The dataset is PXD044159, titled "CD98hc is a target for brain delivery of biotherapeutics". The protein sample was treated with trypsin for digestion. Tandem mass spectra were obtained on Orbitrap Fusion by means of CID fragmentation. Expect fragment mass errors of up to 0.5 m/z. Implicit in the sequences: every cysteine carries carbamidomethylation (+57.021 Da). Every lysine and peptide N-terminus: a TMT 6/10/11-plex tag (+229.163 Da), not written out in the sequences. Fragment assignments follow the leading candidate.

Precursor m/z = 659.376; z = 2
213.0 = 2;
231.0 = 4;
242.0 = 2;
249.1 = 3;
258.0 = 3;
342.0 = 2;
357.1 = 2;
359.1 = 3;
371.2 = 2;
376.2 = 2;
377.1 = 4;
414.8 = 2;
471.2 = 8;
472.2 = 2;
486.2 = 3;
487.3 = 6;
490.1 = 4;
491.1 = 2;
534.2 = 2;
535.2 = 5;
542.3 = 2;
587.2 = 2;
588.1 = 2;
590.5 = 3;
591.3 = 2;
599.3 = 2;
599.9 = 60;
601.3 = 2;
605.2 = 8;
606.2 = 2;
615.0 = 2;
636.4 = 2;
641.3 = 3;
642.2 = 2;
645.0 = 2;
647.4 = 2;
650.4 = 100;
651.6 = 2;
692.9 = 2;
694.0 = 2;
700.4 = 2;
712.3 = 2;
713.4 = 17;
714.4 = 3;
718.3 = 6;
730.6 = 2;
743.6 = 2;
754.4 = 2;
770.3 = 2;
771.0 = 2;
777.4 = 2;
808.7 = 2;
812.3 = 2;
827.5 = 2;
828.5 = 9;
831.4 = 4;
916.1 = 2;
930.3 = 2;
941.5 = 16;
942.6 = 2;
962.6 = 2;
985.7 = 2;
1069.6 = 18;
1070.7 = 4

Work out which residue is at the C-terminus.
That is threonine (T).

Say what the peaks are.
m/z 249.1: y2
m/z 377.1: y3
m/z 490.1: y4
m/z 605.2: y5
m/z 718.3: y6
m/z 831.4: y7
m/z 487.3: b3
m/z 713.4: b5
m/z 828.5: b6
m/z 941.5: b7
m/z 1069.6: b8
m/z 231.0: y2-H2O
m/z 359.1: y3-H2O
m/z 587.2: y5-H2O
m/z 650.4: prec-H2O++
m/z 491.1: y4 iso1
m/z 606.2: y5 iso1
m/z 714.4: b5 iso1
m/z 942.6: b7 iso1
m/z 1070.7: b8 iso1

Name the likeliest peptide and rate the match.
1) GTVLLDLQET, firm

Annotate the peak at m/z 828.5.
That peak, m/z 828.5, is b6: the first 6 residues (GTVLLD), charge 1+.